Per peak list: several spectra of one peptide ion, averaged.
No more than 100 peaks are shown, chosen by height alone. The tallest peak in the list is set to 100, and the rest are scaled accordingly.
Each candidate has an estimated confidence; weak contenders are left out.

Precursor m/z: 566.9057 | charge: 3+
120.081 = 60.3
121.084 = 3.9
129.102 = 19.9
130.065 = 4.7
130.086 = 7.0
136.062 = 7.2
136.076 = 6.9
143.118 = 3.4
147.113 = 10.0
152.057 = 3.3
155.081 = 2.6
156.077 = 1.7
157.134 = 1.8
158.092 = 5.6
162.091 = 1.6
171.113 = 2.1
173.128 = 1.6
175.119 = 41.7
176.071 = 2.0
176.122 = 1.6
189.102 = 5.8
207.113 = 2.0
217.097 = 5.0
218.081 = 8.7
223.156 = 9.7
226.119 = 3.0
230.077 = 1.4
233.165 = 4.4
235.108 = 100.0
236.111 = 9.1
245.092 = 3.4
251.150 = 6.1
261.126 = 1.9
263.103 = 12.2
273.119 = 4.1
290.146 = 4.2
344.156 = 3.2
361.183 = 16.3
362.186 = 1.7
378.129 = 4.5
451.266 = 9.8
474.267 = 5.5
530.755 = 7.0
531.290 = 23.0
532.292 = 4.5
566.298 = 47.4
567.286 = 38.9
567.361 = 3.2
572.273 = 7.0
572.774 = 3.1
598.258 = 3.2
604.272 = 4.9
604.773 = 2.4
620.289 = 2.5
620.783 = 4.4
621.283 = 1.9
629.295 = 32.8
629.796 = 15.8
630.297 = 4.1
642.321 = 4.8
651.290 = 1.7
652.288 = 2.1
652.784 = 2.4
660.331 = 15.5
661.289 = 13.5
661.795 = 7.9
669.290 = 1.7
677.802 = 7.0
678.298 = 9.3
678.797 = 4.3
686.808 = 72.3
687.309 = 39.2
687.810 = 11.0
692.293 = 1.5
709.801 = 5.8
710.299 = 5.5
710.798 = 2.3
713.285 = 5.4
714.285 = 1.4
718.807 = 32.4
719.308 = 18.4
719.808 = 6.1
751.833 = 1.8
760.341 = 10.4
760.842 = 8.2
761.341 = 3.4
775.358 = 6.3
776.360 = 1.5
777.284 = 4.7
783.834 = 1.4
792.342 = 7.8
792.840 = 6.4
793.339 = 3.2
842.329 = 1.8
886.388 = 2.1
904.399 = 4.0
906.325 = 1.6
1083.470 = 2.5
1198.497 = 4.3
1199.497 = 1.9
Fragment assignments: y1 +R (175.119), y2 +D (290.146), y3 +A (361.183), y4 +L (474.267), y5 +G (531.290), y6 +E (660.331), y7 +D (775.358), y8 +E (904.399), y9++ +R (530.755), y10++ +M[Oxidation] (604.272), y11++ +N (661.289), y12++ +D (718.807), y13++ +F (792.342), b2 +N[Deamidated]F (263.103), b3 +D (378.129), y1-NH3 (158.092), y2-NH3 (273.119), y3-NH3 (344.156), y6-H2O (642.321), y8-H2O (886.388), y10-CH4SO++ (572.273), y11-CH4SO++ (629.295), y11-H2O++ (652.288), y11-NH3++ (652.784), y12-CH4SO++ (686.808), y12-H2O++ (709.801), y13-CH4SO++ (760.341), y13-NH3++ (783.834), b2-H2O (245.092), a2 (235.108), internal GL-CO (143.118), internal GL (171.113), internal DN (230.077), imm F (120.081), imm F isotope (121.084), y1 isotope (176.122), a2 isotope (236.111), y3 isotope (362.186), y5 isotope (532.292), y10-CH4SO++ isotope (572.774), y10++ isotope (604.773), y11-CH4SO++ isotope (629.796), y11-CH4SO++ 2nd isotope (630.297), y11++ isotope (661.795), y12-CH4SO++ isotope (687.309), y12-CH4SO++ 2nd isotope (687.810), y12-H2O++ isotope (710.299), y12-H2O++ 2nd isotope (710.798), y12++ isotope (719.308), y12++ 2nd isotope (719.808), y13-CH4SO++ isotope (760.842), y13-CH4SO++ 2nd isotope (761.341), y7 isotope (776.360), y13++ isotope (792.840), y13++ 2nd isotope (793.339)
Leading candidate: N[Deamidated]FDNM[Oxidation]REDEGLADR
Conf.: firm, 99%
Runners-up: none
Bond coverage: 13 of 13

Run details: Sample origin: Escherichia coli. The fragments were produced by HCD.